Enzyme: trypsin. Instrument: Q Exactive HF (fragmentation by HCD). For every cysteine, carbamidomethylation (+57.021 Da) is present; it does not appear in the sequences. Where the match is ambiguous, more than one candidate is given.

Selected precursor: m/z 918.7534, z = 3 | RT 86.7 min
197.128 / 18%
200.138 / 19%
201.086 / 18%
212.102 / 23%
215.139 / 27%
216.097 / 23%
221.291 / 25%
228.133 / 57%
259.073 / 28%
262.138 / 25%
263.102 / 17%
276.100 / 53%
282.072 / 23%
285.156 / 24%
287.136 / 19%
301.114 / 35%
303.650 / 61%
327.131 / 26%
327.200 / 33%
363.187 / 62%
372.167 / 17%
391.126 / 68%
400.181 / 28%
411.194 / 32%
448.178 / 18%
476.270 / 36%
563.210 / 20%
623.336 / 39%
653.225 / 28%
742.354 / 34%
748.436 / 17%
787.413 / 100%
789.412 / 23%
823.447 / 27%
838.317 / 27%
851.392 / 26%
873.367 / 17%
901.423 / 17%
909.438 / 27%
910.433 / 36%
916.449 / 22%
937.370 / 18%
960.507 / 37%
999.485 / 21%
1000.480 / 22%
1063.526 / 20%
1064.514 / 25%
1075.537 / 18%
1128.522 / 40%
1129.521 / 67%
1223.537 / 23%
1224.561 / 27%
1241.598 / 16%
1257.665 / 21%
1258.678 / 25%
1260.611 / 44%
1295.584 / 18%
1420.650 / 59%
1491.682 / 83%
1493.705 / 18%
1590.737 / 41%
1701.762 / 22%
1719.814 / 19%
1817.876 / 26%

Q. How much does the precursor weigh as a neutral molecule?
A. Neutral mass: 2753.238 Da; formula: (m/z − 1.00728) × 3.

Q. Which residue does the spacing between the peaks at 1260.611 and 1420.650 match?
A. Subtraction gives 160.039, which matches the residue mass of cysteine (C) with carbamidomethylation (160.031).

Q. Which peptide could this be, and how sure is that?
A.
* M(+15.99)QDFDGQVVQVACGQDHSLFLTDK | 0.99

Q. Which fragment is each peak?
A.
mz,ion
197.128,int(LT-H2O)
200.138,int(QV-CO)
212.102,b2-CH4SO
215.139,int(LT)
228.133,int(QV)
259.073,b2-NH3
262.138,y2
263.102,int(DF)
276.100,b2
285.156,int(GQV)
301.114,int(DGQ)
327.200,int(QVV)
363.187,y3
391.126,b3
400.181,int(DGQV)
448.178,int(FDGQ)
476.270,y4
623.336,y5
653.225,b5
823.447,y7
838.317,b7
851.392,y15-NH3²⁺
873.367,b8-CH4SO
909.438,y16²⁺
937.370,b8
960.507,y8
1075.537,y9
1260.611,y11
1295.584,b23-H2O²⁺
1420.650,y12
1491.682,y13
1590.737,y14
1701.762,y15-NH3
1817.876,y16

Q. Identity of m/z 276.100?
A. mz=276.100; ion=b2; description=the first 2 residues (MQ), charge 1+

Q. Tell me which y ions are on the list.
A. y2, y3, y4, y5, y7, y8, y9, y11, y12, y13, y14 and y16.

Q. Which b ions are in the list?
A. b2, b3, b5, b7 and b8.